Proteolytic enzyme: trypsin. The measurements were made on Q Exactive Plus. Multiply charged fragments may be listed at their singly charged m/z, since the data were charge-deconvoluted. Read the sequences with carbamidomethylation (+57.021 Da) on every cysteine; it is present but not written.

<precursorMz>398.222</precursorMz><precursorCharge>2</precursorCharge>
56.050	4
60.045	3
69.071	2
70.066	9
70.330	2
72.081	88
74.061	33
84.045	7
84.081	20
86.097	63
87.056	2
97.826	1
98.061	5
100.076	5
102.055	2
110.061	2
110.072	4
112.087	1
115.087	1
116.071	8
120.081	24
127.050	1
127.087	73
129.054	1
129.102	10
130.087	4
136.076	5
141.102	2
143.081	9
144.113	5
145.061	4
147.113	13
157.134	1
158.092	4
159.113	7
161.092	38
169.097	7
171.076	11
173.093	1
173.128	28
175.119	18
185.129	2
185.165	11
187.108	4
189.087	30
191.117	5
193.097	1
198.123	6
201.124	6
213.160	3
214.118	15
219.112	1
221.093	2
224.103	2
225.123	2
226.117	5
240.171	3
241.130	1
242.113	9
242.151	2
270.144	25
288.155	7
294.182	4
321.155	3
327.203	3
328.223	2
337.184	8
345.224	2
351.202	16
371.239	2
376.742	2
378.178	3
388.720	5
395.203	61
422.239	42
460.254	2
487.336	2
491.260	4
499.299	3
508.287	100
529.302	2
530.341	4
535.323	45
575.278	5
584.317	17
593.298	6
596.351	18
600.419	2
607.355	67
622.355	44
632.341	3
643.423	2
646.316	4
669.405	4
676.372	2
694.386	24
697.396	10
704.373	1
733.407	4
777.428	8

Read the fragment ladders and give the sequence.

The precursor m/z of 398.222 at charge 2+ translates to a neutral mass of 794.429 Da.

y series | from C-terminus | start H2O + H+ (19.018):
y1 175.119: +156.101 = R
y3 395.203: +220.084 = a gap that may be G + Y (this step gives no order)
y4 508.287: +113.084 = L/I
y5 607.355: +99.068 = V
y6 694.386: +87.031 = S
From the last y ion to the whole peptide (MH+): 101.05 = T

b ladder from the N-terminus, baseline proton = 1.007:
b2 189.087: +188.080 = a gap that may be G + M, or S + T (this step gives no order)
b3 288.155: +99.068 = V

Putting the steps together: TSVL(220.084 Da)R. This is not a full sequence. Leu and Ile weigh the same, so both are written L.

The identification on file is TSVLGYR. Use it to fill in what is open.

220.084 Da is GY, whose residues add up to 220.085.
Total: 794.429 Da calculated, 794.429 Da from the precursor.

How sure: very strong
Labelled peaks:
- y1+, 175.119
- y3+, 395.203
- y4+, 508.287
- y5+, 607.355
- y6+, 694.386
- b2+, 189.087
- b3+, 288.155
- y1-NH3+, 158.092
- y2-NH3+, 321.155
- y3-NH3+, 378.178
- y4-NH3+, 491.260
- y6-H2O+, 676.372
- b2-H2O+, 171.076
- b3-H2O+, 270.144
- a1+, 74.061
- a2+, 161.092
- internal SV-CO, 159.113
- internal SV-H2O, 169.097
- internal VL-CO, 185.165
- internal SV, 187.108
- internal GY-CO, 193.097
- internal VL, 213.160
- internal GY, 221.093
- S immonium, 60.045
- V immonium, 72.081
- L/I immonium, 86.097
- R-NH3 immonium, 112.087
- Y immonium, 136.076